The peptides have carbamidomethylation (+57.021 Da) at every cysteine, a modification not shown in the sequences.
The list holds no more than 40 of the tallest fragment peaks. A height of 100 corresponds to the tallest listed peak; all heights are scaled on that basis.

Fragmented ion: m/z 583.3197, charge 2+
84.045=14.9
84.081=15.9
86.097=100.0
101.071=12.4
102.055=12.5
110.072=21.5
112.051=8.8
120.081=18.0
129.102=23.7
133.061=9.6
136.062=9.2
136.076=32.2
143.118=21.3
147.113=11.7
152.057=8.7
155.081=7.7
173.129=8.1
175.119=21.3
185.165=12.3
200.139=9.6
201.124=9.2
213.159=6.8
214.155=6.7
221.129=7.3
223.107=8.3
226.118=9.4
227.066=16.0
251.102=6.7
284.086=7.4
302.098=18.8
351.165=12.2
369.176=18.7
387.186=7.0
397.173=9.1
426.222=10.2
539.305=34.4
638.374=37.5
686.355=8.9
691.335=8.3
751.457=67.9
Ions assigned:
| m/z | ion |
|---|---|
| 86.097 | Imm-L/I |
| 751.457 | y_6 |
| 638.374 | y_5 |
| 539.305 | y_4 |
| 110.072 | Imm-H |
| 175.119 | y_1 |
| 302.098 | b_3 |
| 227.066 | b_2-H2O |
| 84.045 | Imm-E-H2O |
| 102.055 | a_1 |
| 185.165 | int(LV-CO) |
| 426.222 | y_3 |
| 397.173 | b_4-H2O |
| 284.086 | b_3-H2O |
| 213.159 | int(LV) |
Sequence: EDGILVLNHR
Reliability: 0.99
Mods: none
Elemental formula: C50H84N16O16
Monoisotopic mass: 1164.6251 Da
Error: -0.2 ppm
Bonds covered: 6 of 9
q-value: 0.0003
Protein match: Protein disulfide-isomerase A2 (Pdia2, D3Z6P0)
Precursor neutral mass: 1164.625 Da
Residues the ladder does not order: E1-G3, N8-H9

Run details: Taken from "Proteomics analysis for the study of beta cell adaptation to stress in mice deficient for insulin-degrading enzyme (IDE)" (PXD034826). Organism: Mus musculus. Sample details: strain: NOD; material: pancreatic islets. Proteins were subjected to digestion with trypsin. These spectra were measured on timsTOF. Fragment m/z values are singly charged equivalents where a charge could be assigned, and as recorded otherwise.